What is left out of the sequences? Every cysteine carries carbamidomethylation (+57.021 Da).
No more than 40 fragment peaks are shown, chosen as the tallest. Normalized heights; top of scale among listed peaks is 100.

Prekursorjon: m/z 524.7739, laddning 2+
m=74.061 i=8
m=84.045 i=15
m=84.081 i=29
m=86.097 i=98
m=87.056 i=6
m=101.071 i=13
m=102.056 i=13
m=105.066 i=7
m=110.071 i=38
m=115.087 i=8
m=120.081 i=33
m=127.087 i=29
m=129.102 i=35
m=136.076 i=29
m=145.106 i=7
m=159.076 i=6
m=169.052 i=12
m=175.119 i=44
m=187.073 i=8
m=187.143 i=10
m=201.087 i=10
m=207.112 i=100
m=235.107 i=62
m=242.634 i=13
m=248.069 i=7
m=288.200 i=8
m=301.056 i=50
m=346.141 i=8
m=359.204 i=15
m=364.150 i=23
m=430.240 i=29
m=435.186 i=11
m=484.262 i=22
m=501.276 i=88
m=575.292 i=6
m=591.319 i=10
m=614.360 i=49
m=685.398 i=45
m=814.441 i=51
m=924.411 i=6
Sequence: SFEALAAPSR
Probability correct: 0.99
Mods: none
Elemental formula: C46H73N13O15
Precursor mass error: -1.6 ppm
Share of listed intensity explained: 65%
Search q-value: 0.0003
Observed mass: 1047.533 Da
Fragment annotation: 207.11 is a2; 86.10 is imm. L/I; 501.28 is y5; 235.11 is b2; 814.44 is y8; 614.36 is y6; 685.40 is y7; 175.12 is y1; 120.08 is imm. F; 430.24 is y4; 364.15 is b3; 359.20 is y3; 84.05 is imm. E-18; 102.06 is imm. E; 435.19 is b4; 201.09 is int. EA; 346.14 is b3-18

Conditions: The analysed material came from Pseudomonas aeruginosa BWHPSA046. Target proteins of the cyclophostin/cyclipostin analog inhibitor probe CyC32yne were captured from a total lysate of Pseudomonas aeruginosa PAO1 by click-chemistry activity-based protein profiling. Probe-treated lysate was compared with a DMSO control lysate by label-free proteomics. Digestion protease: trypsin. Data were collected on Q Exactive Plus. Charge deconvolution was applied to those fragments whose charge was readable.